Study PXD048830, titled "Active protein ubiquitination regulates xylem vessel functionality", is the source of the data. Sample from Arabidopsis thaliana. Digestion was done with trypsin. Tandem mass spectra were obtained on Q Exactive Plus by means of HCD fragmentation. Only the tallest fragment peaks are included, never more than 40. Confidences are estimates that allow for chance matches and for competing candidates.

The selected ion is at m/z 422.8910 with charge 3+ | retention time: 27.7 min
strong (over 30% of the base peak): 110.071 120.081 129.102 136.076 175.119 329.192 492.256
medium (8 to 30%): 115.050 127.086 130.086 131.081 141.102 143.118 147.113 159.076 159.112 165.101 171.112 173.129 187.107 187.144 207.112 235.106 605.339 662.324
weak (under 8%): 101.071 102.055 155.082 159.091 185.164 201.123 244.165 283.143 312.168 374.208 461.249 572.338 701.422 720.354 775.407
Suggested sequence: FSGQK[GG]IYPGR (prob. 0.99)
Mods: a diglycine remnant of ubiquitin on K5
Molecular formula: C57H87N17O16
Error: -0.4 ppm
Bond coverage: 5 of 9
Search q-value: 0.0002
Stretches of unproven order: F1-S2, G3-K5, P8-G9
Fragment ions: 175.119 y1+ | 329.192 y3+ | 165.101 y3++ | 492.256 y4+ | 605.339 y5+ | 235.106 b2+ | 662.324 b5+ | 775.407 b6+ | 312.168 y3-NH3+ | 207.112 a2+ | 127.086 int(PG-CO) | 155.082 int(PG) | 374.208 int(IYP) | 101.071 Q immonium | 120.081 F immonium | 136.076 Y immonium